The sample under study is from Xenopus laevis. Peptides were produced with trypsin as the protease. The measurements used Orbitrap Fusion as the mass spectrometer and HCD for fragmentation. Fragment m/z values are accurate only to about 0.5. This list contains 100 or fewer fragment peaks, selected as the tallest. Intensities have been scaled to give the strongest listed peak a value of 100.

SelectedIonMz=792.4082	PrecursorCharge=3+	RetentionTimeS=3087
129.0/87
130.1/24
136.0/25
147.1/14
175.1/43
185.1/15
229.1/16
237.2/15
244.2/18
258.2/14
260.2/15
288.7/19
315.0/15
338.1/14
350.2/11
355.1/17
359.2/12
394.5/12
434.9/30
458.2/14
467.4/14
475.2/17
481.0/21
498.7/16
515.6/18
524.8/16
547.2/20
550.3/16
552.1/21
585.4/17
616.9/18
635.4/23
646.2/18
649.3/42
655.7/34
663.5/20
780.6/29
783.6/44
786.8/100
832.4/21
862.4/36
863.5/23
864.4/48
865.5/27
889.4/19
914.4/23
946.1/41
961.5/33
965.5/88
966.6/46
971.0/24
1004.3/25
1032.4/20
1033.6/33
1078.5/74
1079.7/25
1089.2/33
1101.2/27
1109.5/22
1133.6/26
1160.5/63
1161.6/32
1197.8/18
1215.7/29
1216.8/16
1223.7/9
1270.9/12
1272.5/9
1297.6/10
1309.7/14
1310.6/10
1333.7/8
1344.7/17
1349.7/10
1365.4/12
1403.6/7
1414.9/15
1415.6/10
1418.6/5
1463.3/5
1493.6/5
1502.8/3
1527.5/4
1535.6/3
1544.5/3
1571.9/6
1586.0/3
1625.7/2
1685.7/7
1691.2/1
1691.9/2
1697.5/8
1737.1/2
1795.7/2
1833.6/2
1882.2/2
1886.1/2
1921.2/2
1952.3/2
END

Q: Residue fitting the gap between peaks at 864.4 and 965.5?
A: The gap amounts to 101.1; the matching residue is threonine (T) at residue mass 101.0.

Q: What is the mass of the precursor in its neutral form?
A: 2374.203 Da, obtained as 3 × (m/z − 1.00728).

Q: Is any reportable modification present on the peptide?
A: No reportable modification.

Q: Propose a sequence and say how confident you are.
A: {"YRDPSSVGVAQHLTNTVFIDR": "99%"}

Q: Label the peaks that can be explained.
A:
- 175.1: y1 +R
- 550.3: y4 +FID
- 864.4: y7 +NTV
- 965.5: y8 +T
- 1078.5: y9 +L
- 1215.7: y10 +H
- 1414.9: y12 +AQ
- 971.0: y18^2
- 862.4: b8
- 961.5: b9 +V
- 1032.4: b10 +A
- 1160.5: b11 +Q
- 1297.6: b12 +H
- 1625.7: b15 +LTN
- 1101.2: b20^2
- 663.5: y11-H2O^2
- 649.3: y5 or b12^2
- 136.0: imm. Y
- 863.5: b8+i
- 865.5: y7+i
- 966.6: y8+i
- 1079.7: y9+i
- 1161.6: b11+i
- 1216.8: y10+i

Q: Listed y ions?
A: y1, y4, y7, y8, y9, y10, y12 and y18.

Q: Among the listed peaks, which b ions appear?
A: b8, b9, b10, b11, b12, b15 and b20.

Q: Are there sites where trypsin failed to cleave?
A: Missed cleavages: 1; C-terminal to R2.